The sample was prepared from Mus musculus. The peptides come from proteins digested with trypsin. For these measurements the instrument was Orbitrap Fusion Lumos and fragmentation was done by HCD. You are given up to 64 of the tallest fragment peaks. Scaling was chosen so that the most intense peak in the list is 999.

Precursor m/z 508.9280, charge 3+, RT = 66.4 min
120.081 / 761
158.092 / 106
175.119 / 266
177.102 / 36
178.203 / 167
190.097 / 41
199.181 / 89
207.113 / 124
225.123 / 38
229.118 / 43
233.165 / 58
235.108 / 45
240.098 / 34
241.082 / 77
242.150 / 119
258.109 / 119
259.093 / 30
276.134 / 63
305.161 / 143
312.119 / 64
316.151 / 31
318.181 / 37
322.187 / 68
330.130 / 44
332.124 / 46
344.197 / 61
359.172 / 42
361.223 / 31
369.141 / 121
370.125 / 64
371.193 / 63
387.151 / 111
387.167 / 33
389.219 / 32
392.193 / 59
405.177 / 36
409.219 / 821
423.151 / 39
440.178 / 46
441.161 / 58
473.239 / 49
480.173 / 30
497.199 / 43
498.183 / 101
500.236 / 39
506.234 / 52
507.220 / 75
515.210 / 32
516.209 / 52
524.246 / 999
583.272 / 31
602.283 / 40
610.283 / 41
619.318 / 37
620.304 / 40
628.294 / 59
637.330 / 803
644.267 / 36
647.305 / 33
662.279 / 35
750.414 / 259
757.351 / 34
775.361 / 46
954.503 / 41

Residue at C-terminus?
That is arginine (R).

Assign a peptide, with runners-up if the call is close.
1) IQEEAGFLIDSFR 99%

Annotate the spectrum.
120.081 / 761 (imm(F))
158.092 / 106 (y1-NH3)
175.119 / 266 (y1)
177.102 / 36 (none)
178.203 / 167 (none)
190.097 / 41 (none)
199.181 / 89 (none)
207.113 / 124 (internal-SF-CO)
225.123 / 38 (b2-NH3)
229.118 / 43 (internal-ID)
233.165 / 58 (none)
235.108 / 45 (internal-SF)
240.098 / 34 (internal-QE-H2O)
241.082 / 77 (internal-EE-H2O)
242.150 / 119 (b2)
258.109 / 119 (internal-QE)
259.093 / 30 (internal-EE)
276.134 / 63 (internal-AGF)
305.161 / 143 (y2-NH3)
312.119 / 64 (internal-EEA-H2O)
316.151 / 31 (internal-IDS)
318.181 / 37 (internal-GFL)
322.187 / 68 (y2)
330.130 / 44 (internal-EEA)
332.124 / 46 (none)
344.197 / 61 (none)
359.172 / 42 (none)
361.223 / 31 (none)
369.141 / 121 (internal-QEE-H2O)
370.125 / 64 (none)
371.193 / 63 (b3)
387.151 / 111 (internal-QEE)
387.167 / 33 (none)
389.219 / 32 (internal-AGFL)
392.193 / 59 (y3-NH3)
405.177 / 36 (internal-EAGF)
409.219 / 821 (y3)
423.151 / 39 (none)
440.178 / 46 (none)
441.161 / 58 (none)
473.239 / 49 (none)
480.173 / 30 (none)
497.199 / 43 (none)
498.183 / 101 (none)
500.236 / 39 (b4)
506.234 / 52 (y4-H2O)
507.220 / 75 (y4-NH3)
515.210 / 32 (none)
516.209 / 52 (none)
524.246 / 999 (y4)
583.272 / 31 (none)
602.283 / 40 (none)
610.283 / 41 (b6-H2O)
619.318 / 37 (y5-H2O)
620.304 / 40 (y5-NH3)
628.294 / 59 (b6)
637.330 / 803 (y5)
644.267 / 36 (none)
647.305 / 33 (none)
662.279 / 35 (none)
750.414 / 259 (y6)
757.351 / 34 (b7-H2O)
775.361 / 46 (b7)
954.503 / 41 (y8)